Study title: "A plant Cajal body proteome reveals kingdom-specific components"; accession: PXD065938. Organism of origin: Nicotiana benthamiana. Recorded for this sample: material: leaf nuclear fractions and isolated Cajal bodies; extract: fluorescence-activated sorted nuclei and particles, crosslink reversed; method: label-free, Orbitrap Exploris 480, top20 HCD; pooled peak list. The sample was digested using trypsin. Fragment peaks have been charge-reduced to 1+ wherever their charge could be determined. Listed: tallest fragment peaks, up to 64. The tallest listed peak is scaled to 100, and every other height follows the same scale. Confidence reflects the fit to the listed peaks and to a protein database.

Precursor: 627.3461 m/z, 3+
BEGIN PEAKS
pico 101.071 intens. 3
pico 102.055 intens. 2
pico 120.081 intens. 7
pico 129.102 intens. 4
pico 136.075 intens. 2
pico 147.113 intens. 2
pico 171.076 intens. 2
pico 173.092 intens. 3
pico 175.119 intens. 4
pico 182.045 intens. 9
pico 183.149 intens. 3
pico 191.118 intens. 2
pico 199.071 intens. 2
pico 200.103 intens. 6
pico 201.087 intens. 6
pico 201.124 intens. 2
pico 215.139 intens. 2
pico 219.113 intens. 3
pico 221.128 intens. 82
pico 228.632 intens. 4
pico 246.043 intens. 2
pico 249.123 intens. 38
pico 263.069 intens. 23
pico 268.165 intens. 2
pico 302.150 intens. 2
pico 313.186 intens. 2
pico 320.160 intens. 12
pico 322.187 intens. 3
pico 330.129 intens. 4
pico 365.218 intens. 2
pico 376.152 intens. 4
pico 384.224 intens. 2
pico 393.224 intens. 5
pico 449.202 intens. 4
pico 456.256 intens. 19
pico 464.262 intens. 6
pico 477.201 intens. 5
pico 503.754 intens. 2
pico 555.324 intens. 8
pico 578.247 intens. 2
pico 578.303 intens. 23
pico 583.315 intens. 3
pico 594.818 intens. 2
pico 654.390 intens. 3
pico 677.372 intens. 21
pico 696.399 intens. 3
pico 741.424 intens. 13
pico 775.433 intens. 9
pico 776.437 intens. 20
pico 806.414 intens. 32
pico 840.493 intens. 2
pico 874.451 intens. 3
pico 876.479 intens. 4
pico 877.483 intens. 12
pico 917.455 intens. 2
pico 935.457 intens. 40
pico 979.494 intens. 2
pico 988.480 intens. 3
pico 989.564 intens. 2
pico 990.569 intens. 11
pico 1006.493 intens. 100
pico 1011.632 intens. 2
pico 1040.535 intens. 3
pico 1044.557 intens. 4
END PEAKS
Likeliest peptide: AQIAQALSQEVSVVPPSR
ID confidence: 0.90
Lower-ranked matches: none found
Modifications: none; Formula: C81H138N24O27; Calculated monoisotopic mass: 1879.0163 Da; Intensity explained: 12%; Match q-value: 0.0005; Observed mass: 1879.016 Da; Residues whose order the peaks leave open: A1-Q2, Q5-A6, S8-E10, P15-S17
Identified fragments:
101.071: imm. Q
102.055: imm. E
175.119: y1
200.103: b2
228.632: y4(2+)
313.186: b3
384.224: b4
456.256: y4
555.324: y5
583.315: b6
654.390: y6
696.399: b7
741.424: y7
840.493: y8
1040.535: b10